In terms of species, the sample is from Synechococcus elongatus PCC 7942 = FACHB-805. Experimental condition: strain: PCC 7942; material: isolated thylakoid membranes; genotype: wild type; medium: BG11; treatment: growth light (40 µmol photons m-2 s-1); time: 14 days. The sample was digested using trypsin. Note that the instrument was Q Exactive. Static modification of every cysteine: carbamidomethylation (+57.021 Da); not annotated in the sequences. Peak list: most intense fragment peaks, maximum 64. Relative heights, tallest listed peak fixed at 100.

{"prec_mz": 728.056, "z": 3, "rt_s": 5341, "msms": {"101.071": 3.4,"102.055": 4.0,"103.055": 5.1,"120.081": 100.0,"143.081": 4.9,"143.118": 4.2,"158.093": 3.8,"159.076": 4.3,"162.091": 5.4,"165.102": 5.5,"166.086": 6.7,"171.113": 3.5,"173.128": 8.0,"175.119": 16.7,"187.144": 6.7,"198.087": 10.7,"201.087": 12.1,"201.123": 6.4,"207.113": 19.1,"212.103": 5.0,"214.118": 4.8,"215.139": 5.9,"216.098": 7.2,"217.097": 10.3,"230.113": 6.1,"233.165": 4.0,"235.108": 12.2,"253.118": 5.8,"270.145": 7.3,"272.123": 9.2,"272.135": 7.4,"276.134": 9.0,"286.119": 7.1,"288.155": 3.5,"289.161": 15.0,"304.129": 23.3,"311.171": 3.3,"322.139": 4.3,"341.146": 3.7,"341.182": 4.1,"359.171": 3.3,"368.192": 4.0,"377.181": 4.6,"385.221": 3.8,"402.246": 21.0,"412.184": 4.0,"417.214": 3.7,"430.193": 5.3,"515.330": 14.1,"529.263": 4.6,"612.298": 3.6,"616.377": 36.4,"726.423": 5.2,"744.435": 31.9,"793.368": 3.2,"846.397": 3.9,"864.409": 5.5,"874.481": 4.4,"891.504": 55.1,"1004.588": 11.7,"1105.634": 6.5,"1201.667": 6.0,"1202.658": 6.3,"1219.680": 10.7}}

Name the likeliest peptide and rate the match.
1) FSSLSAAEAVNTLFQTILNR	secure, 99%

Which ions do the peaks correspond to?
120.081 -> F immonium, 891.504 -> y7, 616.377 -> y5, 744.435 -> y6, 304.129 -> b3-18, 402.246 -> y3, 207.113 -> a2, 175.119 -> y1, 289.161 -> y2, 515.330 -> y4, 235.108 -> b2, 201.087 -> internal AE, 1004.588 -> y8, 1219.680 -> y10, 198.087 -> internal NT-18, 217.097 -> b2-18, 272.123 -> internal AAE, 276.134 -> internal FQ, 173.128 -> internal SL-28, 272.135 -> y2-17, 270.145 -> internal SSL-18, 216.098 -> internal NT, 187.144 -> internal TL-28, 1105.634 -> y9, 201.123 -> internal SL, 1202.658 -> y10-17, 230.113 -> internal QT, 1201.667 -> y10-18, 215.139 -> internal TL, 864.409 -> b9, 726.423 -> y6-18, 212.103 -> internal QT-18, 143.081 -> internal AA, 214.118 -> internal VN, 377.181 -> internal FQT, 159.076 -> internal SA, 322.139 -> b3, 143.118 -> internal AV-28, 102.055 -> E immonium, 846.397 -> b9-18, 385.221 -> y3-17, 158.093 -> y1-17, 417.214 -> b4-18, 171.113 -> internal AV, 288.155 -> internal SSL, 101.071 -> Q immonium, 359.171 -> internal FQT-18, 793.368 -> b8

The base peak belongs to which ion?
Peak at m/z 120.081, assigned F immonium: the immonium ion of phenylalanine.

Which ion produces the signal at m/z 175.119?
Ion: y1. m/z: 175.119. Corresponds to the last residue (R), charge 1+.

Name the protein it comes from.
DUF4214 domain-containing protein (Synpcc7942_1128, Q31P61), residues 59 to 78.